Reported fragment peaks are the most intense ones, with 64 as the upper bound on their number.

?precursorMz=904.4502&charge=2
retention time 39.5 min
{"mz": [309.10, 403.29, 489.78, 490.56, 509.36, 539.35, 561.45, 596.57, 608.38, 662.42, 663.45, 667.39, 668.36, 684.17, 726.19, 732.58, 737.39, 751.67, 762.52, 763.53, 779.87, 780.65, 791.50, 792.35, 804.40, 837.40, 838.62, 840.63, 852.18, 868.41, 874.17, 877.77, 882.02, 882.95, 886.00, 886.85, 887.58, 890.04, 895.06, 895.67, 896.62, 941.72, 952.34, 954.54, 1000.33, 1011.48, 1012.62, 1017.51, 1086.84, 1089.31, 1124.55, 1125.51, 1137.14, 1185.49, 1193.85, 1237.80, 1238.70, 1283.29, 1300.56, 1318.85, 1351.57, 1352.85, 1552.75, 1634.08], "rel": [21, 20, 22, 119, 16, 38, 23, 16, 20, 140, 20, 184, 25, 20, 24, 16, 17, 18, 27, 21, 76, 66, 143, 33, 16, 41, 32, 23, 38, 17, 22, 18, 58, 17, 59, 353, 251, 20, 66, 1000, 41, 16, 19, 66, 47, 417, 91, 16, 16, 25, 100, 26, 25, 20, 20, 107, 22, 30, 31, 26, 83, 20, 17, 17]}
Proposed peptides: {"QQSINLLGYETASNNR": "almost certain"}
Formula: C75H122N24O28 | Theoretical neutral mass: 1806.8860 Da | Bond coverage: 11 of 15 | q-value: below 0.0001 | Neutral mass: 1806.886 Da
Assignments: 403.29 [y3], 490.56 [y4], 561.45 [y5], 662.42 [y6], 663.45 [y6 isotope], 667.39 [b6-NH3], 668.36 [b6-NH3 isotope], 791.50 [y7], 792.35 [y7 isotope], 837.40 [b8-NH3], 840.63 [y15^2+], 895.67 [precursor-H2O^2+], 954.54 [y8], 1011.48 [y9], 1012.62 [y9 isotope], 1124.55 [y10], 1125.51 [y10 isotope], 1237.80 [y11], 1238.70 [y11 isotope], 1318.85 [b12], 1351.57 [y12]

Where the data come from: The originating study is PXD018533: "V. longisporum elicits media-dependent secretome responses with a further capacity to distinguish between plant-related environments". Sample species: Verticillium longisporum. Recorded for this sample: strain: Vl43; material: culture supernatant (exoproteome); medium: simulated xylem medium; time: 4 days in test medium after 4 days pre-culture. The peptides result from digestion with trypsin. Peptides were fragmented with CID and the spectra were recorded on LTQ Orbitrap Velos. Fragments were measured at unit resolution, so match them within 0.5 m/z.